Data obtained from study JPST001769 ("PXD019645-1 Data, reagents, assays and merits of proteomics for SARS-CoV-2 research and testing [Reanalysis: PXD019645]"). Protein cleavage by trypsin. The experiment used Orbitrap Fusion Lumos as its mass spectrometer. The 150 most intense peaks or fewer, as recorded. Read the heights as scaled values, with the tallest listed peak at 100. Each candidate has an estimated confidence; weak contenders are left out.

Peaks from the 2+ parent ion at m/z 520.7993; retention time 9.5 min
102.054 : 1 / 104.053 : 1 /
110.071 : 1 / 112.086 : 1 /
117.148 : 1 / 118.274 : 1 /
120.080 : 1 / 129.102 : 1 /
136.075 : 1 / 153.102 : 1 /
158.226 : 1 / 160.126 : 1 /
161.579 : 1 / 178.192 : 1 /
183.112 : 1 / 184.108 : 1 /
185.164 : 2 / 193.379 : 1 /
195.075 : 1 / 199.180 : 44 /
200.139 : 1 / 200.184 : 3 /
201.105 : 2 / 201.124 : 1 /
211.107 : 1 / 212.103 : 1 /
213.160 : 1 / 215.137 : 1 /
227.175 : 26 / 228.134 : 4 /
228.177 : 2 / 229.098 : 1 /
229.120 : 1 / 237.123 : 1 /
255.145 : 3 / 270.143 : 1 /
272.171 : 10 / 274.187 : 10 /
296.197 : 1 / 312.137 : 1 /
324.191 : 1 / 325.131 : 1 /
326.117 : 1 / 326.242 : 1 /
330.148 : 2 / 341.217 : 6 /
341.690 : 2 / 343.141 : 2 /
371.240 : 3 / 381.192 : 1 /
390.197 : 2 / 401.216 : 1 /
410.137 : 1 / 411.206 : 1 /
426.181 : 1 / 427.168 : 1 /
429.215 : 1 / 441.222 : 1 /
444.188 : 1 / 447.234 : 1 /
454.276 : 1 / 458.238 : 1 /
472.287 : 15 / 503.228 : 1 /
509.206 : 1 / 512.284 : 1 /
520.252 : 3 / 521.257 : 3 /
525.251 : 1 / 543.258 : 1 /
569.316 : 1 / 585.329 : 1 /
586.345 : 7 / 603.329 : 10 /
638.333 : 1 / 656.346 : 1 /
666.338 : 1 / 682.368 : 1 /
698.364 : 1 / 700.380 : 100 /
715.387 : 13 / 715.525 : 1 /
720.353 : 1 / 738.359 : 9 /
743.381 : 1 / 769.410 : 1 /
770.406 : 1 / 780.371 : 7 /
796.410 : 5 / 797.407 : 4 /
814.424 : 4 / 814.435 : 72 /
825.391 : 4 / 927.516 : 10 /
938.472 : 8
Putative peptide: ILNPMTVPR (confidence 0.99)
Modifications: none; Formula: C46H81N13O12S; Theoretical neutral mass: 1039.5848 Da; Intensity explained: 61%; Backbone bonds with an ion: 7 of 8; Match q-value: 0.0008; Precursor neutral mass: 1039.584 Da; Order not fixed by the main ion series: P8-R9
Peaks accounted for: 700.380 = y6, 199.180 = a2, 227.175 = b2, 472.287 = y4, 927.516 = y8, 603.329 = y5, 272.171 = y2, 341.217 = b3, 796.410 = y7-H2O, 228.134 = y4-NH3++, 797.407 = y7-H2O 13C, 814.424 = y7, 200.184 = a2 13C, 255.145 = y2-NH3, 371.240 = y3, 228.177 = b2 13C, 341.690 = y6-H2O++, 343.141 = internal NPM, 330.148 = internal PMT, 682.368 = y6-H2O, 212.103 = internal NP, 184.108 = internal NP-CO, 312.137 = internal PMT-H2O, 429.215 = internal PMTV, 104.053 = immonium M, 201.124 = internal TV, 444.188 = internal NPMT, 183.112 = internal TV-H2O, 569.316 = b5, 454.276 = y4-H2O, 324.191 = b3-NH3, 512.284 = precursor-NH3++, 112.086 = immonium R-NH3